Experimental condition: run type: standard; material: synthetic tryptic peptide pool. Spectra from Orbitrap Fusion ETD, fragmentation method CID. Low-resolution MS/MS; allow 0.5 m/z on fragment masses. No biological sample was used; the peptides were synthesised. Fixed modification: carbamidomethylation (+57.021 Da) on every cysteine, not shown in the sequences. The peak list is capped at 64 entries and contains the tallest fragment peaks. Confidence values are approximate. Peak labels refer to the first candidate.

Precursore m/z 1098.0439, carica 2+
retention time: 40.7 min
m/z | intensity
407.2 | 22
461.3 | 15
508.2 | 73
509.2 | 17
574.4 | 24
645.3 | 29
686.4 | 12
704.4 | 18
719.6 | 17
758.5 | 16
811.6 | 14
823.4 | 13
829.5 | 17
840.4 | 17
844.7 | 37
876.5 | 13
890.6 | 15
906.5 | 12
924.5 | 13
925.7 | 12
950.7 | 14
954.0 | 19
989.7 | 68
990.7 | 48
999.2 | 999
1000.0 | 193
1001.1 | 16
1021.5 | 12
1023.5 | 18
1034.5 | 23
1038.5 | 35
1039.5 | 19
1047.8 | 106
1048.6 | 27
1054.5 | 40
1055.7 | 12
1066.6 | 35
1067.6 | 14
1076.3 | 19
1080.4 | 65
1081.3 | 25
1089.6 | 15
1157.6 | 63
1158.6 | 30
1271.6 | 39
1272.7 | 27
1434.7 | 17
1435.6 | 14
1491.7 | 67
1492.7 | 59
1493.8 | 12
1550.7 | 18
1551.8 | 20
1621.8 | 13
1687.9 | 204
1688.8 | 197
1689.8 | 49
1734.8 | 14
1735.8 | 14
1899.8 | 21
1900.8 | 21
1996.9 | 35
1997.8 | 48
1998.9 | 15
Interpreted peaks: {"574.4": "y5", "645.3": "y6 +A", "758.5": "y7 +L", "1157.6": "y11", "1271.6": "y12 +N", "407.2": "b4", "924.5": "b9", "1038.5": "b10 +N", "1550.7": "b15", "1621.8": "b16 +A", "1734.8": "b17 +L", "1039.5": "b10 iso1", "1158.6": "y11 iso1", "1272.7": "y12 iso1", "1551.8": "b15 iso1", "1735.8": "b17 iso1"}
Call: PPPDPVGTYNPACALALNEAK
P(correct): 85%
Could also be: PPPDPVTGYNPACALALNEAK 5%
Modifications: only the fixed ones | Molecular formula: C97H151N25O31S | Error: +0.2 ppm | Matched intensity: 12% | Backbone bonds with an ion: 7 of 20 | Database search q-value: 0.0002 | Measured neutral mass: 2194.073 Da | Specificity: one end was not made by the enzyme | Stretches of unproven order: P1-D4, P5-Y9, P11-A14, N18-K21